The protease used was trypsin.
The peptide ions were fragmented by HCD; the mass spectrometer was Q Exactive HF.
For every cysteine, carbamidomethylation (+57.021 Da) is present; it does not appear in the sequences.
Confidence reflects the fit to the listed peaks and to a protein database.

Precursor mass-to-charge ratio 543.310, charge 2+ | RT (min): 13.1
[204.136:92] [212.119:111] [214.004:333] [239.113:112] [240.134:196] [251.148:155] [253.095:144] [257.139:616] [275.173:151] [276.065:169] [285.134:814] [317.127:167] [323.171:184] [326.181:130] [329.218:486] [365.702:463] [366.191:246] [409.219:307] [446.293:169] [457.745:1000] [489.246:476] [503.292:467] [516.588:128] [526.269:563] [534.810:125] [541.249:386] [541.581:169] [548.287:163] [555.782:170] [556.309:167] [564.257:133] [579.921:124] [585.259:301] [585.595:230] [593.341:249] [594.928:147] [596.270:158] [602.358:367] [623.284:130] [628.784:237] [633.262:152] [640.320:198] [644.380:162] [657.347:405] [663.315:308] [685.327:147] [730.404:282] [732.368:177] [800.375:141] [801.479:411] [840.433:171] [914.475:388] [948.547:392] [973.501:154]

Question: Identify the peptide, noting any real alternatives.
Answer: HFVQQK(+72.02)VK
Conf.: 90%

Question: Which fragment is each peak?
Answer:
- a_2, 257.139
- b_2, 285.134
- b_3-H2O, 366.191
- y_3, 446.293
- internal-VQQK(+72.02), 556.309
- b_5, 640.320
- y_6, 801.479
- b_6, 840.433
- y_7, 948.547

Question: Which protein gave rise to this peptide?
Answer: Phosphatidylinositol 5-phosphate 4-kinase type-2 gamma (PIP4K2C, Q8TBX8), residues 32 to 39.